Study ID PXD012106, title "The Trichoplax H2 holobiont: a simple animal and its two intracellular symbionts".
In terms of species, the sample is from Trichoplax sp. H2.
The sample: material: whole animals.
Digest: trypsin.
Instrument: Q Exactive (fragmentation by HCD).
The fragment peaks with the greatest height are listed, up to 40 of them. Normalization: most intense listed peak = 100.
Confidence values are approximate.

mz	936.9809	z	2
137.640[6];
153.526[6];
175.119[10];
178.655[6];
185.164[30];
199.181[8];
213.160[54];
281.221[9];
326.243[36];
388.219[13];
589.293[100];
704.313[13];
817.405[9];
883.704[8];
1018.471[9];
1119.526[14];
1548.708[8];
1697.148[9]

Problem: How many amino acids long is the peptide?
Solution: 17 residues long.

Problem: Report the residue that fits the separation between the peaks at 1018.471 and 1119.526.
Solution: The gap equals 101.055 and corresponds to threonine (T), which has a residue mass of 101.048.

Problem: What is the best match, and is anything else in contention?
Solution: VLLLDEATNSLDPTSER
Probability correct: 0.99

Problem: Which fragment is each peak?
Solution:
* 175.119 = y1
* 185.164 = a2
* 213.160 = b2
* 326.243 = b3
* 589.293 = y5
* 704.313 = y6
* 817.405 = y7
* 1018.471 = y9
* 1119.526 = y10

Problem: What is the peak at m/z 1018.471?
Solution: That peak, m/z 1018.471, is y9: the last 9 residues (NSLDPTSER), charge 1+.